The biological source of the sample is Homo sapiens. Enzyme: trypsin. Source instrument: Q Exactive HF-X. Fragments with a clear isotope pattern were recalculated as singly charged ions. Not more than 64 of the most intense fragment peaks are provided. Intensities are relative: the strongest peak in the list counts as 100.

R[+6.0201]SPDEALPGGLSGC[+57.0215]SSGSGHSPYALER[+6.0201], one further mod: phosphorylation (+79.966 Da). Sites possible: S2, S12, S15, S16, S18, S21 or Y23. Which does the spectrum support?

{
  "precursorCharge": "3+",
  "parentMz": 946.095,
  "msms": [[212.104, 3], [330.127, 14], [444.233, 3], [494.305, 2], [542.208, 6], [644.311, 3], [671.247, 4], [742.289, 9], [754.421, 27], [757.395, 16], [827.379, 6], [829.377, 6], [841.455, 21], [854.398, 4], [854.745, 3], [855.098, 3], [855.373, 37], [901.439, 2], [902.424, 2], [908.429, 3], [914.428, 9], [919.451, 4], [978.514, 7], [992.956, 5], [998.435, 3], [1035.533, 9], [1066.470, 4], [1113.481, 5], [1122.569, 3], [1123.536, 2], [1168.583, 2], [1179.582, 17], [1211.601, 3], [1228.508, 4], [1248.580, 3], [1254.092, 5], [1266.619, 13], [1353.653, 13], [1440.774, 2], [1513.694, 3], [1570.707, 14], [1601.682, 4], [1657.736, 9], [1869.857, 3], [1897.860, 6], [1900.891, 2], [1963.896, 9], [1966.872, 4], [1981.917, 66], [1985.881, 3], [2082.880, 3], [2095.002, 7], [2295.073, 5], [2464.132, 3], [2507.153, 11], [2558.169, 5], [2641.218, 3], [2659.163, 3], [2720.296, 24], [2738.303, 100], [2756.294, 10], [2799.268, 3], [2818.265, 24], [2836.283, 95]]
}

Localization to S2 is in line with b2 at 330.127, b7 at 855.373 and y20 at 1981.917; localization to S12 is not. Fits S2, not S15: b7 at 855.373, y15 at 1570.707 and y20 at 1981.917. It is S2, and not S16, that fits b7 at 855.373, y15 at 1570.707 and y20 at 1981.917. The modification is placed on S2, which gives R[+6.0201]S[+79.9663]PDEALPGGLSGC[+57.0215]SSGSGHSPYALER[+6.0201].

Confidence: confident, 99%
Annotated peaks: 212.104: int(PGG) | 330.127: b2 | 444.233: b4-H3PO4 | 494.305: y4 | 542.208: b4 | 644.311: b6-H3PO4 | 671.247: b5 | 742.289: b6 | 754.421: y6 | 757.395: b7-H3PO4 | 827.379: a7 | 829.377: y16(2+) | 841.455: y7 | 855.373: b7 | 914.428: y18(2+) | 978.514: y8 | 992.956: b21-H3PO4(2+) | 998.435: b20(2+) | 1035.533: y9 | 1066.470: b10 | 1122.569: y10 | 1179.582: y11 | 1248.580: b12-H2O | 1254.092: y25(2+) | 1266.619: y12 | 1353.653: y13 | 1513.694: y14 | 1570.707: y15 | 1657.736: y16 | 1897.860: b20-H3PO4 | 1963.896: y20-H2O | 1981.917: y20 | 2082.880: b21 | 2095.002: y21 | 2295.073: y23 | 2507.153: y25 | 2558.169: b26-H3PO4 | 2836.283: precursor